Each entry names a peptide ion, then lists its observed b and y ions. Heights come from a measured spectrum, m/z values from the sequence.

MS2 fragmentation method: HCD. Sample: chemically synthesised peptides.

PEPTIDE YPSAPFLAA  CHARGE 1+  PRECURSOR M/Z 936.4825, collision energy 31
1) 161.092 [2] "y2"
2) 261.123 [21] "b2"
3) 274.176 [16] "y3"
4) 348.155 [21] "b3"
5) 419.193 [34] "b4"
6) 421.245 [5] "y4"
7) 518.297 [100] "y5"
8) 589.334 [11] "y6"
9) 663.314 [22] "b6"
10) 773.419 [10] "y8"
11) 776.398 [22] "b7"
12) 847.435 [13] "b8"

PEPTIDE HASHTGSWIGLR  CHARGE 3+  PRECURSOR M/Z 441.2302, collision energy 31
1) 175.119 [50] "y1"
2) 209.103 [27] "b2"
3) 217.101 [35] "b4^2"
4) 229.658 [2] "y4^2"
5) 267.625 [24] "b5^2"
6) 288.203 [4] "y2"
7) 296.135 [37] "b3"
8) 322.698 [2] "y5^2"
9) 339.651 [15] "b7^2"
10) 345.224 [100] "y3"
11) 432.691 [10] "b8^2"
12) 433.194 [31] "b4"
13) 458.309 [95] "y4"
14) 513.778 [3] "y9^2"
15) 517.744 [2] "b10^2"
16) 534.242 [2] "b5"
17) 557.294 [2] "y10^2"
18) 591.263 [4] "b6"
19) 592.812 [3] "y11^2"
20) 644.388 [46] "y5"
21) 678.295 [11] "b7"
22) 731.420 [45] "y6"
23) 788.441 [57] "y7"
24) 864.375 [3] "b8"
25) 889.489 [21] "y8"

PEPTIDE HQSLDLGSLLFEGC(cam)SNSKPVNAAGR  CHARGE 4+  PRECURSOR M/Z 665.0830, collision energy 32
1) 175.119 [9] "y1"
2) 266.125 [8] "b2"
3) 303.178 [5] "y3"
4) 374.215 [4] "y4"
5) 376.190 [4] "b7^2"
6) 419.706 [8] "b8^2"
7) 476.248 [3] "b9^2"
8) 488.258 [10] "y5"
9) 532.790 [3] "b10^2"
10) 550.794 [11] "y11^2"
11) 581.268 [17] "b5"
12) 630.809 [11] "y12^2"
13) 659.320 [70] "y13^2"
14) 684.379 [68] "y7"
15) 694.352 [10] "b6"
16) 723.841 [46] "y14^2"
17) 751.373 [14] "b7"
18) 779.372 [3] "b14^2"
19) 797.376 [100] "y15^2"
20) 812.474 [5] "y8"
21) 838.405 [36] "b8"
22) 853.918 [35] "y16^2"
23) 899.506 [8] "y9"
24) 951.489 [39] "b9"
25) 1013.549 [4] "y10"
26) 1064.573 [11] "b10"
27) 1100.581 [5] "y11"

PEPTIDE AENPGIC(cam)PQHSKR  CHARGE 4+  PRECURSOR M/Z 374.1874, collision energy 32
1) 175.119 [39] "y1"
2) 201.087 [37] "b2"
3) 251.477 [4] "y6^3"
4) 264.156 [17] "y4^2"
5) 303.214 [14] "y2"
6) 304.820 [5] "y7^3"
7) 315.130 [54] "b3"
8) 328.185 [5] "y5^2"
9) 376.712 [90] "y6^2"
10) 390.246 [40] "y3"
11) 393.873 [6] "y10^3"
12) 412.183 [6] "b4"
13) 456.727 [42] "y7^2"
14) 469.204 [32] "b5"
15) 513.269 [4] "y8^2"
16) 527.305 [100] "y4"
17) 541.780 [8] "y9^2"
18) 582.288 [10] "b6"
19) 655.363 [34] "y5"
20) 752.416 [50] "y6"
21) 912.447 [6] "y7"

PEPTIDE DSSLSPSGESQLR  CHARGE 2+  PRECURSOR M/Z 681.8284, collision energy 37
1) 175.119 [14] "y1"
2) 203.066 [13] "b2"
3) 290.098 [11] "b3"
4) 403.182 [5] "b4"
5) 437.225 [12] "y8^2"
6) 490.214 [5] "b5"
7) 503.294 [13] "y4"
8) 689.358 [12] "y6"
9) 776.390 [17] "y7"
10) 873.442 [100] "y8"
11) 960.474 [38] "y9"
12) 1073.559 [5] "y10"

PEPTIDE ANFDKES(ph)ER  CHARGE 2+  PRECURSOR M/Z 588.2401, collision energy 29
1) 175.119 [36] "y1"
2) 186.087 [100] "b2"
3) 304.162 [52] "y2"
4) 333.156 [17] "b3"
5) 448.183 [28] "b4"
6) 471.160 [22] "y3"
7) 495.700 [64] "y7^2"
8) 552.721 [31] "y8^2"
9) 728.297 [40] "y5"
10) 843.324 [42] "y6"
11) 990.393 [37] "y7"

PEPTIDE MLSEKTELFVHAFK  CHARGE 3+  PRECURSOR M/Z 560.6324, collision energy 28
1) 147.113 [7] "y1"
2) 245.132 [15] "b2"
3) 251.642 [4] "y4^2"
4) 294.181 [5] "y2"
5) 301.176 [1] "y5^2"
6) 365.218 [7] "y3"
7) 374.711 [5] "y6^2"
8) 410.199 [1] "b7^2"
9) 431.253 [4] "y7^2"
10) 466.742 [1] "b8^2"
11) 502.277 [15] "y4"
12) 546.298 [4] "y9^2"
13) 601.346 [14] "y5"
14) 610.345 [13] "y10^2"
15) 658.339 [2] "b11^2"
16) 674.867 [6] "y11^2"
17) 693.858 [4] "b12^2"
18) 718.383 [100] "y12^2"
19) 748.414 [14] "y6"
20) 767.392 [1] "b13^2"
21) 774.925 [46] "y13^2"
22) 819.392 [10] "b7"
23) 861.498 [8] "y7"
24) 932.476 [5] "b8"
25) 990.541 [6] "y8"
26) 1079.544 [5] "b9"
27) 1091.588 [11] "y9"

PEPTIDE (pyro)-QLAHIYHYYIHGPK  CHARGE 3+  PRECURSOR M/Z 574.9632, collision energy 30
1) 147.113 [23] "y1"
2) 225.123 [7] "b2"
3) 244.166 [30] "y2"
4) 301.187 [54] "y3"
5) 423.716 [68] "b7^2"
6) 433.219 [55] "b4"
7) 438.246 [28] "y4"
8) 439.232 [32] "y7^2"
9) 505.248 [41] "b8^2"
10) 507.761 [27] "y8^2"
11) 546.303 [41] "b5"
12) 551.330 [38] "y5"
13) 586.780 [18] "b9^2"
14) 589.293 [34] "y9^2"
15) 643.322 [11] "b10^2"
16) 645.835 [49] "y10^2"
17) 709.367 [51] "b6"
18) 711.851 [10] "b11^2"
19) 714.393 [100] "y6"
20) 740.362 [20] "b12^2"
21) 749.883 [12] "y12^2"
22) 788.888 [4] "b13^2"
23) 846.426 [45] "b7"
24) 877.457 [80] "y7"
25) 1009.489 [9] "b8"
26) 1014.516 [5] "y8"
27) 1172.552 [12] "b9"
28) 1177.579 [3] "y9"
29) 1285.636 [13] "b10"